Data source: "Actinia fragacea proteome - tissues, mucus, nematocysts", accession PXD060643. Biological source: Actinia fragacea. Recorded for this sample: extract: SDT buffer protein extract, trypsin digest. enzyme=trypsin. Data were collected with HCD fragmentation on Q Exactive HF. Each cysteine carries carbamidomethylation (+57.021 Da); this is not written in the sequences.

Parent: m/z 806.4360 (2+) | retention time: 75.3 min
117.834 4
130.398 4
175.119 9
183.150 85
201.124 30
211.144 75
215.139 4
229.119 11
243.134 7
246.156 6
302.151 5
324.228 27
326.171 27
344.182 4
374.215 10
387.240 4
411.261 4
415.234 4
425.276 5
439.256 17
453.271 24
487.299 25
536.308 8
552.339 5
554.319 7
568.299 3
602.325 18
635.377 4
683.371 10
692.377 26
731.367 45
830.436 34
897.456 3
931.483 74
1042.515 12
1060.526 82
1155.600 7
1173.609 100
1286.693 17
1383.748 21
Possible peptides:
#1 DIPILETVEDIQAR (0.99)
Chemical formula: C70H118N18O25 | Monoisotopic mass: 1610.8516 Da | Backbone bonds with an ion: 12 of 13 | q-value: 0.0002 | From protein: Spectrin alpha chain, non-erythrocytic 1-like (LOC116308157, A0A6P8J9G7) | Stretches of unproven order: D1-I2
Assigned peaks: 175.12 = y(1); 246.16 = y(2); 374.22 = y(3); 487.30 = y(4); 602.33 = y(5); 731.37 = y(6); 830.44 = y(7); 931.48 = y(8); 1060.53 = y(9); 1173.61 = y(10); 1286.69 = y(11); 1383.75 = y(12); 692.38 = y(12)^2+; 229.12 = b(2); 326.17 = b(3); 439.26 = b(4); 552.34 = b(5); 1042.52 = y(9)-18; 1155.60 = y(10)-18; 683.37 = y(12)-18^2+; 201.12 = a(2); 411.26 = a(4); 183.15 = int. IP-28; 211.14 = int. IP; 215.14 = int. LE-28; 243.13 = int. LE; 324.23 = int. IPI; 344.18 = int. LET; 453.27 = int. PILE; 554.32 = int. PILET